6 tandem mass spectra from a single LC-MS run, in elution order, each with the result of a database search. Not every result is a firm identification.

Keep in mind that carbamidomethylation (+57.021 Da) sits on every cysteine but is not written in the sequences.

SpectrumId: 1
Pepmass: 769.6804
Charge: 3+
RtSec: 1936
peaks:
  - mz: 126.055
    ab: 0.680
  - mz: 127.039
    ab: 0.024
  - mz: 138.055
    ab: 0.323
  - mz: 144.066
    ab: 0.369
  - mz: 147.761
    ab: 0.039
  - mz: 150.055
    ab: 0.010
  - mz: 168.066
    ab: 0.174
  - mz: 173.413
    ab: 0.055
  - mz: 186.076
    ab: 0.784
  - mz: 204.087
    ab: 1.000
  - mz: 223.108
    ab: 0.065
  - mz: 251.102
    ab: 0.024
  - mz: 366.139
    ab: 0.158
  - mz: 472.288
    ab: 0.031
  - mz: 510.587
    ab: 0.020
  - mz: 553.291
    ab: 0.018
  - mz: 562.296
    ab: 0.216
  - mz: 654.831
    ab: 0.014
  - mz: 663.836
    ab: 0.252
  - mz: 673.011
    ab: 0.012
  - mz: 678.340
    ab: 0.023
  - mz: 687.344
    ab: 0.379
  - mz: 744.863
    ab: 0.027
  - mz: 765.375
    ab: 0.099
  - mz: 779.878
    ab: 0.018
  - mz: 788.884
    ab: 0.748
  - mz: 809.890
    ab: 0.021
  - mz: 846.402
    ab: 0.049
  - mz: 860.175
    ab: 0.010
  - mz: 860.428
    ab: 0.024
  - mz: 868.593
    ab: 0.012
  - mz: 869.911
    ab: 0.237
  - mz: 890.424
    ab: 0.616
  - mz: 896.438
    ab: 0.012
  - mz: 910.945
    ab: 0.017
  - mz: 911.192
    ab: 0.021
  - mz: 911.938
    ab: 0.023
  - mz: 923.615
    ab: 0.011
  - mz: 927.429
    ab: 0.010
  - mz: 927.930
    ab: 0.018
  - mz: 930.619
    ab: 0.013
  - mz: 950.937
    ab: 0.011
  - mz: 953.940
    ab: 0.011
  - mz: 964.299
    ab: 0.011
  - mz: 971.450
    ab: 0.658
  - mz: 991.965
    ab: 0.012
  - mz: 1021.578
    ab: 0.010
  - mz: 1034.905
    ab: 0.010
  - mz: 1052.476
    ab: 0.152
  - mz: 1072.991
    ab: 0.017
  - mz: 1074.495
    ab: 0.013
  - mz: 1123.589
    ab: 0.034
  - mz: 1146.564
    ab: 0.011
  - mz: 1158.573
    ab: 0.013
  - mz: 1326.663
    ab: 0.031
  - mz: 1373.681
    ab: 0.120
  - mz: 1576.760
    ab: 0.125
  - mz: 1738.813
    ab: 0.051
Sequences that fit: unassigned

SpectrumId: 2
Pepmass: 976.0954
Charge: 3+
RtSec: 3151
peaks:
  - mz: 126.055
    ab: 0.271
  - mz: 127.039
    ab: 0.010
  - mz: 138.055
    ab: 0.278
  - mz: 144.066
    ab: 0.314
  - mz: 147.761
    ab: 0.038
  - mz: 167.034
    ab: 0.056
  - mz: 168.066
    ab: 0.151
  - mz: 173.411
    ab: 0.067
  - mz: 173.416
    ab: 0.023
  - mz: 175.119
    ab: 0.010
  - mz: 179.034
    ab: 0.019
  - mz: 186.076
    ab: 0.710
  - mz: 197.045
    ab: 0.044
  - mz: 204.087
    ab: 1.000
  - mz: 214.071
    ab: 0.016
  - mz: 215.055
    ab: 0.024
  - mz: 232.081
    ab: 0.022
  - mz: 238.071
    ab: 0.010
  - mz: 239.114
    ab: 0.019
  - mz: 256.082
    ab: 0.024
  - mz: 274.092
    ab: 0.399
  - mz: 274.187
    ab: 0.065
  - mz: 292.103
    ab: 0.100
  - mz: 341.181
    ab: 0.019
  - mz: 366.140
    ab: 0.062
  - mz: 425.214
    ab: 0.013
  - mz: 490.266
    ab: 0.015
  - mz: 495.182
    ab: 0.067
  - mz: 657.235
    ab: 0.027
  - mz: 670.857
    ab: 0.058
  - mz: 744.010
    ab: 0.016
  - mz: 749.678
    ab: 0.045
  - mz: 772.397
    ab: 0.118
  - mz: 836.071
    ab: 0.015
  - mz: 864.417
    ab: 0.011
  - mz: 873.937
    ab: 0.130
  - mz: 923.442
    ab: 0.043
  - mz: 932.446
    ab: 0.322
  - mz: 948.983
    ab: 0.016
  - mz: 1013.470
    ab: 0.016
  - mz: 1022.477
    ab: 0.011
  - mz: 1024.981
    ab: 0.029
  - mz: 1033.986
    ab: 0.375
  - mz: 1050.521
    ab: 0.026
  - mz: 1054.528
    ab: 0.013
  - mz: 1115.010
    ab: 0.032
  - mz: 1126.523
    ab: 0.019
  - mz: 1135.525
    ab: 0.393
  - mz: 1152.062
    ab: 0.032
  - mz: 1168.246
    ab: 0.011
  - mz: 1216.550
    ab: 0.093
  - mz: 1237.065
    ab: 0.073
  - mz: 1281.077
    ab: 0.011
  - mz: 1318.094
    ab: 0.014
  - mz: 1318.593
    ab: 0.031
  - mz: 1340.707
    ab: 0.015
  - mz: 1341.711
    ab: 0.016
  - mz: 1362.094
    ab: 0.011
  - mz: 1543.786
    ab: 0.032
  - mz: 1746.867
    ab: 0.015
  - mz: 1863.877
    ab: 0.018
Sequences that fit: no reliable match

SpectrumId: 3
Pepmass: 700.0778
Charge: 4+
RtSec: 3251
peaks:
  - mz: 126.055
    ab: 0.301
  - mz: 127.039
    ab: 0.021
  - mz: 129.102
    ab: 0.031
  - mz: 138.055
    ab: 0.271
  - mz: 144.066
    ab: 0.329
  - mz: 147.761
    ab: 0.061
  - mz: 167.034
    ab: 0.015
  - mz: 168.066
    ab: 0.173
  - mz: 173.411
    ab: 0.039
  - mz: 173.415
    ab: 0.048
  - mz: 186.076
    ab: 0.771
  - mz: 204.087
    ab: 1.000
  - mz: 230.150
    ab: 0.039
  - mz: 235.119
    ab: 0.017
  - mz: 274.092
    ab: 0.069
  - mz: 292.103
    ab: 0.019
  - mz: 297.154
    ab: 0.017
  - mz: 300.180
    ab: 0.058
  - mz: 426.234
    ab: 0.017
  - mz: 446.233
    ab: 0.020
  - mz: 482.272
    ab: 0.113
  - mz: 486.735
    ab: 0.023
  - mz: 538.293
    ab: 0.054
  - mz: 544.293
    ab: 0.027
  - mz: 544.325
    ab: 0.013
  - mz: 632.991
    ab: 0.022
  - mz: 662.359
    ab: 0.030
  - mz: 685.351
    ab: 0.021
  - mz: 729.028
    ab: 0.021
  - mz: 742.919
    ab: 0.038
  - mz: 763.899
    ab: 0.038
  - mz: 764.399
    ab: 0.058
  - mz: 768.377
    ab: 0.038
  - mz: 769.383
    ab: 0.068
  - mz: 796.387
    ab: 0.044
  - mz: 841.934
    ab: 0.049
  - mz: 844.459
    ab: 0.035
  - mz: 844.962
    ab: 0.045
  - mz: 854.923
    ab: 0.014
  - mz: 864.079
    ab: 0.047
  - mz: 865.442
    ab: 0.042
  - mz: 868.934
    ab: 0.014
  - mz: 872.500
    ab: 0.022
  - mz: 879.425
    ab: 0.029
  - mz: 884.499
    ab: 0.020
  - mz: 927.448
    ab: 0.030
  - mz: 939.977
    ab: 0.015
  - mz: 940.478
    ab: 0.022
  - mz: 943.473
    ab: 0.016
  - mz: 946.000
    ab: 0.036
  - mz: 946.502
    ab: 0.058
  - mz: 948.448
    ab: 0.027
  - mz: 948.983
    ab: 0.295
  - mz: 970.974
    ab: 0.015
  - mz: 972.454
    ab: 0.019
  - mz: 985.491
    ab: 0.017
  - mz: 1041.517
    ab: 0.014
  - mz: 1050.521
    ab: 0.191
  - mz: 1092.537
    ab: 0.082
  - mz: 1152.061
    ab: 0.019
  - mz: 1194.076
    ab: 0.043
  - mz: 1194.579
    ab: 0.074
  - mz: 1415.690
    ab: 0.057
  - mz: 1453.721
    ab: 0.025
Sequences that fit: none found

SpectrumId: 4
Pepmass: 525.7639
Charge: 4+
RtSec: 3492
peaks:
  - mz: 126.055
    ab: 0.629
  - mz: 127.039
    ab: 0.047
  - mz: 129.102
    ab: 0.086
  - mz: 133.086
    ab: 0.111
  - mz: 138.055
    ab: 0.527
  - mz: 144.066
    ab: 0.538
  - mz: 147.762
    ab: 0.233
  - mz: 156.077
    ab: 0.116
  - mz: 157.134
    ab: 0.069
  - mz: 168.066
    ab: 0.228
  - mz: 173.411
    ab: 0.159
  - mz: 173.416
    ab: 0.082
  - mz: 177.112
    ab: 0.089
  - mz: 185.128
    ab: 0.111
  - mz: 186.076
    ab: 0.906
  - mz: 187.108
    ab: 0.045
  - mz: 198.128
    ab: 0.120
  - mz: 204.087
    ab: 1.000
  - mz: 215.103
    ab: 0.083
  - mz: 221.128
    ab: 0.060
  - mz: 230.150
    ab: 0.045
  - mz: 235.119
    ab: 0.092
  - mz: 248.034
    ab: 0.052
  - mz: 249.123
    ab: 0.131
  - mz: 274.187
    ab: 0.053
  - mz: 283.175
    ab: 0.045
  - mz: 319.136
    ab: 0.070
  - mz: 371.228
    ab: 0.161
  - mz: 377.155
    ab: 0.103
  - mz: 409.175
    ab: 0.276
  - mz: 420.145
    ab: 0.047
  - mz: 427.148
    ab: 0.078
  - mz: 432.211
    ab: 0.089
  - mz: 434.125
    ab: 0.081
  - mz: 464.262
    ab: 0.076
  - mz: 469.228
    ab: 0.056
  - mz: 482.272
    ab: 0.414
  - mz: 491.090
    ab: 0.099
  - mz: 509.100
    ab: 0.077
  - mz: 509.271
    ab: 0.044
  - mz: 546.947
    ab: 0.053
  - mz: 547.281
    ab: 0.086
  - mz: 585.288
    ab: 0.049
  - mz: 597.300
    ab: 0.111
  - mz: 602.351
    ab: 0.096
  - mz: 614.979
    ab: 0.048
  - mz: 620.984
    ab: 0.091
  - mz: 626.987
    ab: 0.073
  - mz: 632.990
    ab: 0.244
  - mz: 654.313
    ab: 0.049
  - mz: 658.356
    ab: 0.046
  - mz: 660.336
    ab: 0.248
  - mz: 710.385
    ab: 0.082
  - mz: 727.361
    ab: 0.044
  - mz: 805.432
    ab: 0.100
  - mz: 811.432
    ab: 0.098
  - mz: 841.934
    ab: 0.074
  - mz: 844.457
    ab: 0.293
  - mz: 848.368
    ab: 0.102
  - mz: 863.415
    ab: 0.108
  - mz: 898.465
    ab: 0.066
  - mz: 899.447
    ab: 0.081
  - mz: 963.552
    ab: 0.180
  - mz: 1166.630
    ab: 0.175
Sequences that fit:
1. VDTKPLEESSTLDPHTK, carrying O-linked sugar of composition HexNAc1 (+203.079 Da) at an undetermined site	90%
Ion assignments: 482.272: y4, 597.300: y5, 710.385: y6, 811.432: y7, 898.465: y8, 727.361: y13^2, 841.934: y15^2, 899.447: y16^2, 215.103: b2, 129.102: y1-H2O, 230.150: y2-H2O, 464.262: y4-H2O, 585.288: b11-H2O^2, 187.108: a2, 138.055: HexNAc fragment, 144.066: HexNAc fragment, 168.066: HexNAc-2H2O, 186.076: HexNAc-H2O, 204.087: HexNAc, 632.990: Y0^3, 235.119: int. PH, 469.228: int. PLEE

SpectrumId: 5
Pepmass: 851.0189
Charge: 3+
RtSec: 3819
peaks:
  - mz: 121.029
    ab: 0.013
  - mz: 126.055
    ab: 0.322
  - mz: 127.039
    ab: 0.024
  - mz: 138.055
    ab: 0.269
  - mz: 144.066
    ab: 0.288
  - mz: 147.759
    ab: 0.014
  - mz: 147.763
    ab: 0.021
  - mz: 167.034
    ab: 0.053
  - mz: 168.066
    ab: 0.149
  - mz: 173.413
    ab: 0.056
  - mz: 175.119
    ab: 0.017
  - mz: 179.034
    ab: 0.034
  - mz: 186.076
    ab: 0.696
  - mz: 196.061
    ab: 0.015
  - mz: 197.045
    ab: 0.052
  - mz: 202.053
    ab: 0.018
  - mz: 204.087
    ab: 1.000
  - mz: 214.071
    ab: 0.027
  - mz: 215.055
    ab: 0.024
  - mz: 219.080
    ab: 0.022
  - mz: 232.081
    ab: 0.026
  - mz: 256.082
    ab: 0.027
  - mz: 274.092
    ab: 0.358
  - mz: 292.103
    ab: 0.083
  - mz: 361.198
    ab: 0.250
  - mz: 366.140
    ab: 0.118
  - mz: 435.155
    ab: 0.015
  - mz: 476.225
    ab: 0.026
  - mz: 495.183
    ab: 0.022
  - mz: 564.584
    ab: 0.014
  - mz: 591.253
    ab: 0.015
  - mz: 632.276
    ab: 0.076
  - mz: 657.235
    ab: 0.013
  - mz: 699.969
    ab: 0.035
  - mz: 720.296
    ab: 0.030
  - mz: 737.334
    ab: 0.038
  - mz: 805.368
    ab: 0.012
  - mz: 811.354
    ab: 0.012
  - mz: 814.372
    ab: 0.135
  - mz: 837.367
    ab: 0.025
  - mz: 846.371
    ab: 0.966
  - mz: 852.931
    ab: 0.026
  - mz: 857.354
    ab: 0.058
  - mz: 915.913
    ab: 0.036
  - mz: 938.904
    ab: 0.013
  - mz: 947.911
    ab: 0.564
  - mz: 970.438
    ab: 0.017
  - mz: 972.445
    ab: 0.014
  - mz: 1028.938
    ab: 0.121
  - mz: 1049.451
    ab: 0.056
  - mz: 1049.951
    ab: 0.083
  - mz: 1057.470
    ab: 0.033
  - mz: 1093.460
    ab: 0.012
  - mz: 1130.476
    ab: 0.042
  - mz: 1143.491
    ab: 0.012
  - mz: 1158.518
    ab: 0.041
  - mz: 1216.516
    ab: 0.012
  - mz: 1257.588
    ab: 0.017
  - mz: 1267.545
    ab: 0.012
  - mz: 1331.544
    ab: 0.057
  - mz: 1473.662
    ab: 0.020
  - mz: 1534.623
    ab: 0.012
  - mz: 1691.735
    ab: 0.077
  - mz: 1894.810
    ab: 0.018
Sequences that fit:
1. AM[Oxidation]SEVTSLHEDDWR + O-linked sugar of composition HexNAc2Hex1NeuAc1 (+859.307 Da) (site open)	90%
Ion assignments: 175.119: y1, 361.198: y2, 476.225: y3, 591.253: y4, 720.296: y5, 857.354: y6, 970.438: y7, 1057.470: y8, 1158.518: y9, 1257.588: y10, 1473.662: y12, 737.334: y12^2, 219.080: b2, 435.155: b4, 972.445: b9, 1216.516: b11, 1331.544: b12, 1267.545: b12-CH4SO, 138.055: HexNAc fragment, 144.066: HexNAc fragment, 168.066: HexNAc-2H2O, 186.076: HexNAc-H2O, 204.087: HexNAc, 274.092: NeuAc-H2O, 292.103: NeuAc, 366.140: HexHexNAc, 564.584: Y0^3, 632.276: Y1^3, 657.235: HexHexNAcNeuAc, 846.371: Y0^2, 947.911: Y1^2, 1691.735: Y0, 1894.810: Y1

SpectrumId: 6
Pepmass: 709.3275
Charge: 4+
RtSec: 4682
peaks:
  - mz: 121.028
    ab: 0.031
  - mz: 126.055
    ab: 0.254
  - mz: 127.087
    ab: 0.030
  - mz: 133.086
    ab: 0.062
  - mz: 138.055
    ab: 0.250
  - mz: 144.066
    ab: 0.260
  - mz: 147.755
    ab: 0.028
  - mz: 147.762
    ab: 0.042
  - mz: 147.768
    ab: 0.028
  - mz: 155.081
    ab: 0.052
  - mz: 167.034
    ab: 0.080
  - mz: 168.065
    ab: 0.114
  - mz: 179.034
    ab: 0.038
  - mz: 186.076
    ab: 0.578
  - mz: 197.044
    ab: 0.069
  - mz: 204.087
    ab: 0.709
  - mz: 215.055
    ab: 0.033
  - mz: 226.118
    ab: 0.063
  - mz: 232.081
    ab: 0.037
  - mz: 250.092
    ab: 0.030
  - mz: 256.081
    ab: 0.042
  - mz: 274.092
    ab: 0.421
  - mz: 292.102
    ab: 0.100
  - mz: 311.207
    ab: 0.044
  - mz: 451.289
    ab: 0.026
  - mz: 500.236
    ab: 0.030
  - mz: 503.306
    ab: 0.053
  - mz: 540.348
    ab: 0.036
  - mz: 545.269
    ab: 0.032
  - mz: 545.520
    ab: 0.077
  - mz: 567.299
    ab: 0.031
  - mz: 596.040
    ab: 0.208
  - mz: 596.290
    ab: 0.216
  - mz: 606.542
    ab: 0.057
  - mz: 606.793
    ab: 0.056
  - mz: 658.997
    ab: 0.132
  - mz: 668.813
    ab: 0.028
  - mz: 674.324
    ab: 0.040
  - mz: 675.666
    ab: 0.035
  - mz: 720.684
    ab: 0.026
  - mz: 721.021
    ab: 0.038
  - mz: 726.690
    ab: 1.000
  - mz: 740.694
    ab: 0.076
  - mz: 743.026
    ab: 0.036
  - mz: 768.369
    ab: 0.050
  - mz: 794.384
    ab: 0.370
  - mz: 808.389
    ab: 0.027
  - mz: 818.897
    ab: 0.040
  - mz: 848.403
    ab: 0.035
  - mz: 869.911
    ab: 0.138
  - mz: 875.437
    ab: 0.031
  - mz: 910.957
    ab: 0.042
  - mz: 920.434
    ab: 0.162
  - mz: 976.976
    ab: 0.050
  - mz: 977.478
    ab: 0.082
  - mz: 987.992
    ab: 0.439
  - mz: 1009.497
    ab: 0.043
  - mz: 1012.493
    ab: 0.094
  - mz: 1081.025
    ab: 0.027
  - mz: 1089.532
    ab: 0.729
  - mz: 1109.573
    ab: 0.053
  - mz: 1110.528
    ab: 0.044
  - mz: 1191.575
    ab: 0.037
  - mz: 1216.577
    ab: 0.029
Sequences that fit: no confident match

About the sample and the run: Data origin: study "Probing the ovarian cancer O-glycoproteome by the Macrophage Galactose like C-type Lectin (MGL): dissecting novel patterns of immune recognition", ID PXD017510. Sample from Homo sapiens. The study probes the ovarian cancer O-glycoproteome for Tn-carrying glycopeptides that bind the dendritic cell lectin MGL, using lectin weak affinity chromatography with MGL or VVA on glycoengineered ovarian cancer cells (COSMC knockout SimpleCells) and tumor tissues. These runs are VVA-enriched glycopeptides from total cell lysate or secretome of two ovarian cancer cell lines. Cell lysate or neuraminidase-treated conditioned medium digested with trypsin, C18 cleanup, neuraminidase, VVA lectin weak affinity chromatography enrichment of Tn glycopeptides, StageTip desalting; nanoLC Orbitrap Fusion with top-5 HCD and ETD fragmentation. The sample: strain: OVCAR-3; material: secretome (conditioned culture medium); genotype: COSMC knockout (SimpleCell); medium: RPMI 1640 with 10% fetal calf serum; health: ovarian cancer; extract: VVA lectin weak affinity chromatography Tn-glycopeptide enrichment. The peptides result from digestion with trypsin. Acquired on Orbitrap Fusion with HCD.